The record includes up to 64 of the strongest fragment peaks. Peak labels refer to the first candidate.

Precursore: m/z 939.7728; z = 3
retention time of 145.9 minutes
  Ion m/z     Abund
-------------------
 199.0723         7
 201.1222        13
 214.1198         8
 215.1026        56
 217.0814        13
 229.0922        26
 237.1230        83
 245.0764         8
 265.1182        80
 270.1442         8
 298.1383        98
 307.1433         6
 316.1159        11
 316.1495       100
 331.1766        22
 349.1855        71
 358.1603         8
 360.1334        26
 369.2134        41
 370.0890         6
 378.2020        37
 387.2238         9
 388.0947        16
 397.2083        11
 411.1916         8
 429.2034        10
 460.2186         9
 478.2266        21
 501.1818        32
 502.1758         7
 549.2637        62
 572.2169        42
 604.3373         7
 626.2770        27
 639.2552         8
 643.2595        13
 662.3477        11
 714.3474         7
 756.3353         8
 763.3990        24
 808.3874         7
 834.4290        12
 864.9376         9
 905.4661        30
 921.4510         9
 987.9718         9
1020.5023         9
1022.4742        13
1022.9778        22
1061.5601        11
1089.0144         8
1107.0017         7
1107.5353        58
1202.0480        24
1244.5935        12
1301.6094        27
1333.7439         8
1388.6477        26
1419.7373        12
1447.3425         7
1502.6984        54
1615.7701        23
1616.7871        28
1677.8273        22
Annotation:
y2 +W[Oxidation]K 349.1855
y3 +E 478.2266
y4 +A 549.2637
y5 +I 662.3477
y6 +T 763.3990
y7 +A 834.4290
y8 +A 905.4661
y9 +D 1020.5023
y10 +S 1107.5353
y11 +H 1244.5935
y12 +G 1301.6094
y13 +S 1388.6477
y14 +N 1502.6984
y15 +I 1615.7701
y15(2+) 808.3874
y16(2+) +L 864.9376
y19(2+) +ADE 1022.4742
y22(2+) +NNM 1202.0480
b2 +VD 215.1026
b3 +T 316.1495
y2-H2O 331.1766
y3-H2O 460.2186
b3-H2O 298.1383
b4-H2O 397.2083
b6-NH3 626.2770
b7-H2O 756.3353
DT-H2O internal 199.0723
TV internal 201.1222
VN internal 214.1198
DT internal 217.0814
NN internal 229.0922
DE internal 245.0764
ADE internal 316.1159
DEL internal 358.1603
NNM internal 360.1334
y19(2+) isotope 1022.9778
y15 isotope 1616.7871
Rank 1: VDTVNNMADELINSGHSDAATIAEW[Oxidation]K
Assignment confidence: likely
Observed mass: 2816.297 Da

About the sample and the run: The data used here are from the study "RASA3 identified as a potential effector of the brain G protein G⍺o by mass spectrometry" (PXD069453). The sample was obtained from Mus musculus. Recorded for this sample: material: whole brain lysate immunoprecipitate; treatment: control IgG IP; extract: gel plug in-gel tryptic digest. The proteins were cleaved with trypsin. The spectra come from Q Exactive Plus, and fragmentation was by HCD.